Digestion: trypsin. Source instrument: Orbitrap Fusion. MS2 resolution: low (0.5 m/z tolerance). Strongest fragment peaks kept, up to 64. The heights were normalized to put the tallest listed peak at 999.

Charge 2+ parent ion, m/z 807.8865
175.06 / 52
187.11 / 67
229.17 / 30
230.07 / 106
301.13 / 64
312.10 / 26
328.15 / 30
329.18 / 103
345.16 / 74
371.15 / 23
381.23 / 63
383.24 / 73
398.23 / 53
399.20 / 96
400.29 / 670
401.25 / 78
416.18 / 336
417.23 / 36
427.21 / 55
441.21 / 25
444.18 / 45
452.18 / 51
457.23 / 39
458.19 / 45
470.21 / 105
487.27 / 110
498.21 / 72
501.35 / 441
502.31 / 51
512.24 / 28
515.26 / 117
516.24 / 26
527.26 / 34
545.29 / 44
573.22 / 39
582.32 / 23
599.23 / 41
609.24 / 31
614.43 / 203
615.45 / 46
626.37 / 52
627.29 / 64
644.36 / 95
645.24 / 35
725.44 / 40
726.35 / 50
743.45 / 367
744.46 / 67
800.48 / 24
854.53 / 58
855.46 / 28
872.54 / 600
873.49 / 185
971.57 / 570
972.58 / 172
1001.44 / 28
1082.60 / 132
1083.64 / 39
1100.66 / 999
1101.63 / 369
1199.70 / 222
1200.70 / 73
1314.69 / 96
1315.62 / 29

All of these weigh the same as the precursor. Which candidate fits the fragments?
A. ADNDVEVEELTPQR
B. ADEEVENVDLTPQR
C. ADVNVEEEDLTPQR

Final answer: A, ADNDVEVEELTPQR. Compare the matched b and y ions: 16 for A, 6 for B and 6 for C.

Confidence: very high, 99%
Fragment matches: 175.06 y1 | 187.11 b2 | 301.13 b3 | 383.24 y3-17 | 398.23 b4-18 | 399.20 b4-17 | 400.29 y3 | 401.25 y3 iso1 | 416.18 b4 | 417.23 b4 iso1 | 487.27 a5 | 498.21 b5-17 | 501.35 y4 | 502.31 y4 iso1 | 515.26 b5 | 516.24 b5 iso1 | 614.43 y5 | 615.45 y5 iso1 | 626.37 b6-18 | 627.29 b6-17 | 644.36 b6 | 645.24 b6 iso1 | 743.45 y6 | 744.46 y6 iso1 | 872.54 y7 | 873.49 y7 iso1 | 971.57 y8 | 972.58 y8 iso1 | 1001.44 b9 | 1082.60 y9-18 | 1100.66 y9 | 1101.63 y9 iso1 | 1199.70 y10 | 1200.70 y10 iso1 | 1314.69 y11 | 1315.62 y11 iso1